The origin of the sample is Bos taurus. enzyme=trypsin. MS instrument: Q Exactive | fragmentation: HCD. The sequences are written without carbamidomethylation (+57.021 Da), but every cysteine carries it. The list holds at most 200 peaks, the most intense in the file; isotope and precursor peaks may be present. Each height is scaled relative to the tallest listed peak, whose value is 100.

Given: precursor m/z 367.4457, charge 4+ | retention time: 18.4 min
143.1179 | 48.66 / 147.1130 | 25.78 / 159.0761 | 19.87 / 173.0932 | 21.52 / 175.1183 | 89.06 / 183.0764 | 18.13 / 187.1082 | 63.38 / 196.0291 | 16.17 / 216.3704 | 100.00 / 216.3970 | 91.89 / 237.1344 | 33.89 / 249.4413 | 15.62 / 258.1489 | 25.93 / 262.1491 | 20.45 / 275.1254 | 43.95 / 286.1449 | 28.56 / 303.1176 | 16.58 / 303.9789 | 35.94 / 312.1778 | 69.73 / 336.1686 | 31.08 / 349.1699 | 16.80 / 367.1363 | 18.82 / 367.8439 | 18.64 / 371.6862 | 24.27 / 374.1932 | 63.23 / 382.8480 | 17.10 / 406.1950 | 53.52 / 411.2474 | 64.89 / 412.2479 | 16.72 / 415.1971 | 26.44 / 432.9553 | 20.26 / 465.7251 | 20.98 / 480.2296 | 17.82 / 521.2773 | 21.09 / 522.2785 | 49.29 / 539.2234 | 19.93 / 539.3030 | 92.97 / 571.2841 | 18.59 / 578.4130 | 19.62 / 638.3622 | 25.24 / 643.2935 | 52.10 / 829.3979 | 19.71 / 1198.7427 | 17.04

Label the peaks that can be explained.
175.1183 [y1 +R], 312.1778 [y2 +H], 411.2474 [y3 +V], 539.3030 [y4 +Q], 638.3622 [y5 +V], 237.1344 [b2 +VH], 374.1932 [b3 +H], 336.1686 [b6++ +PAE], 371.6862 [b7++ +A], 829.3979 [b8 +S], 415.1971 [b8++], 522.2785 [y4-NH3], 406.1950 [b8-H2O++], 159.0761 [int. AS], 187.1082 [int. SV], 275.1254 [int. HH], 412.2479 [y3 M+1]

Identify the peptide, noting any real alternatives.
  VHHPAEASVQVHR | 99%

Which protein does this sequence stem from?
Latent-transforming growth factor beta-binding protein 3 (LTBP3, A0AAA9SMP2), residues 229 to 241.

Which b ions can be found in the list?
b2, b3, b6, b7 and b8.

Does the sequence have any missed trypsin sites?
There are none.